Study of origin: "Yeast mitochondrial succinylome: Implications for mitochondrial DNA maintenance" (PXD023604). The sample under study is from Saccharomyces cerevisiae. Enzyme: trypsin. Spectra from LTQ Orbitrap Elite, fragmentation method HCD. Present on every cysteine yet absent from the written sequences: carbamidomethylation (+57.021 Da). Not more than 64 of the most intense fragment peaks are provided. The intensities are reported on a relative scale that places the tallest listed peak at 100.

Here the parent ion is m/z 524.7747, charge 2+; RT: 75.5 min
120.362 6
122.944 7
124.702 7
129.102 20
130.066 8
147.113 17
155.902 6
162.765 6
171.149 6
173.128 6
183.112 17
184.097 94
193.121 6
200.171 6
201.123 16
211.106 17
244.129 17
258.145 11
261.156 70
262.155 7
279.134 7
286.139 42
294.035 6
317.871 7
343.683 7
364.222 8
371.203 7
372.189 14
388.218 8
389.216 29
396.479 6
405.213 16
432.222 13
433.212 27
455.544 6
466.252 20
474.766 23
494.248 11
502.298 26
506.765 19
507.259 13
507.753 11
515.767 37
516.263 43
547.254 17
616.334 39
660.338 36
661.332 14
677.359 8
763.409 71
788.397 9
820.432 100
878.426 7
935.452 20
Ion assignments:
- y1 +K, 147.113
- y2 +N, 261.156
- y3 +Q, 389.216
- y4 +L, 502.298
- y5 +N, 616.334
- y6 +F, 763.409
- y7 +G, 820.432
- b2 +K(+100.02)G, 286.139
- b3 +F, 433.212
- b4 +N, 547.254
- b5 +L, 660.338
- b6 +Q, 788.397
- y1-18, 129.102
- y2-17, 244.129
- y3-18, 371.203
- y3-17, 372.189
- a1, 201.123
- a2, 258.145
- a3, 405.213
- parent-18^2, 515.767
- parent-17^2, 516.263
- int(GFNL), 432.222
Assignment: K(+100.02)GFNLQNK, 99%
Chemical formula: C46H73N13O15; Theoretical neutral mass: 1047.5349 Da; Precursor error: -0.1 ppm; Intensity explained: 63%; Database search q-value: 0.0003; Protein: 2-isopropylmalate synthase (LEU4, P06208); Residues: 375-382; Organism: Saccharomyces cerevisiae; Measured neutral mass: 1047.535 Da; Order not fixed by the main ion series: none